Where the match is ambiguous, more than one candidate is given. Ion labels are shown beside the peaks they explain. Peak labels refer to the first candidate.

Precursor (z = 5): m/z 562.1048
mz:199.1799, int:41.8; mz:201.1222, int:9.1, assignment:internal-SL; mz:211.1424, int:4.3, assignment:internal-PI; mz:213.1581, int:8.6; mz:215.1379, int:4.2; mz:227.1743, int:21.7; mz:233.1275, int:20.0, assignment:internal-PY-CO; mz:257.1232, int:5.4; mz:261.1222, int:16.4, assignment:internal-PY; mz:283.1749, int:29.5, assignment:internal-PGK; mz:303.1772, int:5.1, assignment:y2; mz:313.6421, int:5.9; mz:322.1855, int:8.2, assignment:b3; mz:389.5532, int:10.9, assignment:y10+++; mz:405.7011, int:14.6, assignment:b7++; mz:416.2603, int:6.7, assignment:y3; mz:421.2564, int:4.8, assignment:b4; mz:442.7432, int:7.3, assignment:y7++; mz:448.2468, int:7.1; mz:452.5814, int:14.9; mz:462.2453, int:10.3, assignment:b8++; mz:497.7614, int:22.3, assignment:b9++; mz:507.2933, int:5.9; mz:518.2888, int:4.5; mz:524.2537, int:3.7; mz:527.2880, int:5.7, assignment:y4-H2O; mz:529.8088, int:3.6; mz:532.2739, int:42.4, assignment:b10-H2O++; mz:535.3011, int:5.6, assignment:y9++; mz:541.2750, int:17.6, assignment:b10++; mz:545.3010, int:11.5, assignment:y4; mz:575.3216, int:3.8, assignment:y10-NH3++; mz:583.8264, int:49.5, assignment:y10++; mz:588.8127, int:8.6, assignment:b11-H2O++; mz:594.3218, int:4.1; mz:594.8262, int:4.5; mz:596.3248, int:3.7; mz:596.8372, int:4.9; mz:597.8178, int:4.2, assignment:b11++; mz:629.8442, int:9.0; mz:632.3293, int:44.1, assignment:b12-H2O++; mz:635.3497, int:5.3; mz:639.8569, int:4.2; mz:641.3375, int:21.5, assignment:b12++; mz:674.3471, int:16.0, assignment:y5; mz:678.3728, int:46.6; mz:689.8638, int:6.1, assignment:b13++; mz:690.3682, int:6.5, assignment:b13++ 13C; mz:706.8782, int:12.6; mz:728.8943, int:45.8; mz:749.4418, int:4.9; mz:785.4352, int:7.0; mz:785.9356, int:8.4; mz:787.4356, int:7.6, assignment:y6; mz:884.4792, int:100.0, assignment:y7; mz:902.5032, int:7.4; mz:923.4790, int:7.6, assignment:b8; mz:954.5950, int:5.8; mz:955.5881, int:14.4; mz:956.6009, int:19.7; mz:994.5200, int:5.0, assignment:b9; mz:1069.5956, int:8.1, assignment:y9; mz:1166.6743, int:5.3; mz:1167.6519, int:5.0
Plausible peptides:
- ALHVHHDIASLSPYVPGKPIEELQR - 99%
PTMs: none
Monoisotopic mass: 2805.4926 Da
Intensity explained: 61%
Bond coverage: 17 of 24
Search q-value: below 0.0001
Protein match: Histidinol-phosphate aminotransferase (hisC, A0A0K2G736)
Organism: Nitrospira moscoviensis
Observed mass: 2805.488 Da
Residues whose order the peaks leave open: A1-H3, H5-D7, Y14-V15, G17-K18, Q24-R25

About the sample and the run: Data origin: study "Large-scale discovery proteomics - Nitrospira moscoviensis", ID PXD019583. Taxonomy: Nitrospira moscoviensis. The sample: run type: fraction series; strain: M-1; genome: NZ_CP011801.1; material: cells; medium: NOB mineral salts medium with nitrite; setting: membrane bioreactor, steady state; extract: soluble protein fraction, high pH reversed-phase fractionated; fraction: high pH fraction 6. Protease for the digest: trypsin. Recorded on Q Exactive.